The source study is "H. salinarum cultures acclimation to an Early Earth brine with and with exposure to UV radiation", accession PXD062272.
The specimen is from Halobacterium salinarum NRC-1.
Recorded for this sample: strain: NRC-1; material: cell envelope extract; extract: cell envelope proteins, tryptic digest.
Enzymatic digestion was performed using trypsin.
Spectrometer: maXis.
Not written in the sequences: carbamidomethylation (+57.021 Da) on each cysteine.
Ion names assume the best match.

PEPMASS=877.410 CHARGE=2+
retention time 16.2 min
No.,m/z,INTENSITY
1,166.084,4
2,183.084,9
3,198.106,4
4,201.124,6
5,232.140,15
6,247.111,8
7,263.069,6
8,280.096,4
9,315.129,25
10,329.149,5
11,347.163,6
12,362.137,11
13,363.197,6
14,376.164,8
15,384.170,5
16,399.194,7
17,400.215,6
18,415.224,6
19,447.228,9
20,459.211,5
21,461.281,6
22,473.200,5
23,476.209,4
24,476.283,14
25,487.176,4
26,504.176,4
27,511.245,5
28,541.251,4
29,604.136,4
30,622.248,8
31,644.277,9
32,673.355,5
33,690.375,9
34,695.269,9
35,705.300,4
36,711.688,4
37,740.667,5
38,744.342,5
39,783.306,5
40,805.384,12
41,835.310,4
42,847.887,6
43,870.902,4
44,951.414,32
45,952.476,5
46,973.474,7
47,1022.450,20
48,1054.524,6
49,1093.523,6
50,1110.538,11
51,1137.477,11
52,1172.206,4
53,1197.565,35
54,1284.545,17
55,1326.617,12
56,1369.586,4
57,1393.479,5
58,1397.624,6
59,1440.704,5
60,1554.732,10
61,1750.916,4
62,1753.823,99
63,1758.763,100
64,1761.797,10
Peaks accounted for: y3 (363.197), y4 (476.283), y6 (690.375), y8 (952.476), y10 (1110.538), y11 (1197.565), y12 (1326.617), y14 (1554.732), b3 (315.129), b6 (644.277), y6-NH3 (673.355), y10-NH3 (1093.523), precursor (1753.823)
Shortlist:
* AQDIESGTFDVDLSTR: almost certain
Molecular formula: C73H116N20O30 | Calculated monoisotopic mass: 1752.8166 Da | Intensity explained: 35%